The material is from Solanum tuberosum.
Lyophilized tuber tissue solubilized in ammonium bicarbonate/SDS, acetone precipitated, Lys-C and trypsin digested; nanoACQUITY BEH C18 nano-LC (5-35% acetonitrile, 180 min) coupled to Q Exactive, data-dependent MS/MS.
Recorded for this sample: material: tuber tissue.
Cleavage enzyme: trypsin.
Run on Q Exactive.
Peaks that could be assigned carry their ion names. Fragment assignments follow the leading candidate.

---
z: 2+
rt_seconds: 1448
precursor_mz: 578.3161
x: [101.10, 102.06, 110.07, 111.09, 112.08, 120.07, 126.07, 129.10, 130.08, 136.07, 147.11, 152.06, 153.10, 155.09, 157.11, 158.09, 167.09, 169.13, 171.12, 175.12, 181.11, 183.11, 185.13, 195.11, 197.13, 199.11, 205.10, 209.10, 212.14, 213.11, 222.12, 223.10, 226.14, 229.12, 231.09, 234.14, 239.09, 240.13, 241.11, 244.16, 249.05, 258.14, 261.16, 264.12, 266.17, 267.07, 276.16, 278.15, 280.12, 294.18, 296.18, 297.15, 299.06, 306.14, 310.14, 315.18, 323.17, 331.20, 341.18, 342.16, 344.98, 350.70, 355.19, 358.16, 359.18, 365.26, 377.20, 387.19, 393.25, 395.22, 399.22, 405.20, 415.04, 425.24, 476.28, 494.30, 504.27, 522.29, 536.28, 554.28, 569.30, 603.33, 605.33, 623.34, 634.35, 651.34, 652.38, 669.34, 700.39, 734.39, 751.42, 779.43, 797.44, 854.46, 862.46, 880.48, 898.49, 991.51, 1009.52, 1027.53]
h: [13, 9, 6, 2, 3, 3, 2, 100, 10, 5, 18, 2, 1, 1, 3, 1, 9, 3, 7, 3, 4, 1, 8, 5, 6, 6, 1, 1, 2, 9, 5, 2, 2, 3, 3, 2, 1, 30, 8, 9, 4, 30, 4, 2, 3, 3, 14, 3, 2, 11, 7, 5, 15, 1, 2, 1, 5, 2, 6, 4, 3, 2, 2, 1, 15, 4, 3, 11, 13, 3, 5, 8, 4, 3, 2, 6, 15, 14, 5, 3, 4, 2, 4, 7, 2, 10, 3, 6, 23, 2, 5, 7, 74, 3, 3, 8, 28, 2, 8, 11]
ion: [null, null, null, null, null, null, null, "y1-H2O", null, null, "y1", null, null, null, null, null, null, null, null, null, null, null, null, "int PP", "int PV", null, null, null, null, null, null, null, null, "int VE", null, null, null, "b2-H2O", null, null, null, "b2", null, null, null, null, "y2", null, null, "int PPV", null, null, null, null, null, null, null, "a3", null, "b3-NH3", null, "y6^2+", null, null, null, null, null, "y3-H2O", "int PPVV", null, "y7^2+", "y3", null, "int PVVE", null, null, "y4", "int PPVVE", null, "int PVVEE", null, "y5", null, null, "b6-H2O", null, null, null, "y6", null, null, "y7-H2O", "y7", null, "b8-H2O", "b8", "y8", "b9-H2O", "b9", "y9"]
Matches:
1) KETPPVVEEK (0.99)
Modifications: none; Molecular formula: C51H86N12O18; Calculated monoisotopic mass: 1154.6183 Da; Error: -0.6 ppm; Backbone bonds with an ion: 9 of 9